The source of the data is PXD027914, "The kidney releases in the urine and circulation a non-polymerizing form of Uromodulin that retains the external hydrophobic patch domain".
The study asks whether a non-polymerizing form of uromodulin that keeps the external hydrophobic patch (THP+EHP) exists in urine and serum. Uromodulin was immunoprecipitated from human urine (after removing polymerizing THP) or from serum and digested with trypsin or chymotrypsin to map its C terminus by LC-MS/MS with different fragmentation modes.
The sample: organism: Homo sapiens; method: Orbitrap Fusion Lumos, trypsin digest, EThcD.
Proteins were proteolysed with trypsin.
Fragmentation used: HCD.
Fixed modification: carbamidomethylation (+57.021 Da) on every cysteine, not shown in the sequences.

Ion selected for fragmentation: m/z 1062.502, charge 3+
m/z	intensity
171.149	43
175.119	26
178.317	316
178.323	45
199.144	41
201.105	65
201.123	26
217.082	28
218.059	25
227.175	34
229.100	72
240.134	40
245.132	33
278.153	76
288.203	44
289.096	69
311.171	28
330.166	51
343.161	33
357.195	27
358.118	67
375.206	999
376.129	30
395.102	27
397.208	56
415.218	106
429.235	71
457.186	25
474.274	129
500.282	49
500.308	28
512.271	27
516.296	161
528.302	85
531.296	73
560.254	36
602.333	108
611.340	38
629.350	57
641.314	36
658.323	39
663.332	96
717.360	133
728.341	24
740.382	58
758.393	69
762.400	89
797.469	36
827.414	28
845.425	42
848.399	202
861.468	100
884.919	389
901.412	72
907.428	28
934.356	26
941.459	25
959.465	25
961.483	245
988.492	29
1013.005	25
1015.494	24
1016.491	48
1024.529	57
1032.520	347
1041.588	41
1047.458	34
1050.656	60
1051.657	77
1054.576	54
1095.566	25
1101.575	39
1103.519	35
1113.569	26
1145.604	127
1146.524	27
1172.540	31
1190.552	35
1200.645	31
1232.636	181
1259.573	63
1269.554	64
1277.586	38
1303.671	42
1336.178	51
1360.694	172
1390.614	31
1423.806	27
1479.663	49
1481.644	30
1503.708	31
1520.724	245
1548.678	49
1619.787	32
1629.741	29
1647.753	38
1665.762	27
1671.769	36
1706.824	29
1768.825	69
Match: VVSEITESNGSSSMASVCGASLALMDAGVPMK (very high)
Mods: only the fixed ones | Elemental formula: C130H221N35O49S4 | Monoisotopic mass: 3184.4760 Da | Cleavages seen: 27 of 31
Peaks accounted for:
a2	171.149
b2	199.144
PM-28 internal	201.105
SL internal	201.123
SE internal	217.082
CG internal	218.059
PM internal	229.100
LM internal	245.132
y2	278.153
CGA internal	289.096
SEI internal	330.166
DAGV internal	343.161
y3-18	357.195
y3	375.206
CGAS internal	376.129
b4-18	397.208
b4	415.218
VSEI internal	429.235
y4	474.274
a5	500.308
b5	528.302
y5	531.296
y6	602.333
b6-18	611.340
b6	629.350
y7	717.360
b7-18	740.382
b7	758.393
b8-18	827.414
b8	845.425
y8	848.399
b9-18	941.459
b9	959.465
y9	961.483
a10	988.492
y10-17	1015.494
b10	1016.491
y10	1032.520
b11	1103.519
y11	1145.604
b12-18	1172.540
b12	1190.552
y12	1232.636
b13-18	1259.573
b13	1277.586
y13	1303.671
y14	1360.694
b14-18	1390.614
b15	1479.663
y15-17	1503.708
y15	1520.724
b16-18	1548.678
y16	1619.787
b17-18	1647.753
b17	1665.762
y17	1706.824